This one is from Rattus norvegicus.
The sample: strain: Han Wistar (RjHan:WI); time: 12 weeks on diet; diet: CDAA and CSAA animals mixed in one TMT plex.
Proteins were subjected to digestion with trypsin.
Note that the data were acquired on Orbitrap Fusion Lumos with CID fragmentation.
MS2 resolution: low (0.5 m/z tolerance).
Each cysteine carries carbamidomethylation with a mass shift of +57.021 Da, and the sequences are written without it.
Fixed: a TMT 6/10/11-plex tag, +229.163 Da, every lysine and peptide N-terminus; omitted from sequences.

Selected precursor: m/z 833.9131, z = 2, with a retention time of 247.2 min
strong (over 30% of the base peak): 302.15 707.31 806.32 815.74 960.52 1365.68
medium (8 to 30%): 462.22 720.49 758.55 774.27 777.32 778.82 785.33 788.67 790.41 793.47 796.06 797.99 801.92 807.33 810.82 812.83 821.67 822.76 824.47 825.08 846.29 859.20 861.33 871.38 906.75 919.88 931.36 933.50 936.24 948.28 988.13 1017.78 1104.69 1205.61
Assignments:
y_2+	302.15
y_3+	462.22
y_6+	707.31
y_7+	806.32
b_4+	790.41
b_5+	861.33
b_6+	960.52
b_9+	1205.61
b_10+	1365.68
b_8+ or y_10+	1104.69
precursor-H2O++	825.08
y_7+ isotope	807.33
ID: WFNLAVGSTCPW (very strong, 99%)
Modifications: only the fixed ones | Molecular formula: C76[13C]4H112N17[15N]O19S | Error: -3.6 ppm | Backbone bonds with an ion: 5 of 11 | Organism: Rattus norvegicus | Neutral mass: 1665.812 Da | Peptide ends: one end was not made by the enzyme | Residues the ladder does not order: W1-L4, G7-T9, P11-W12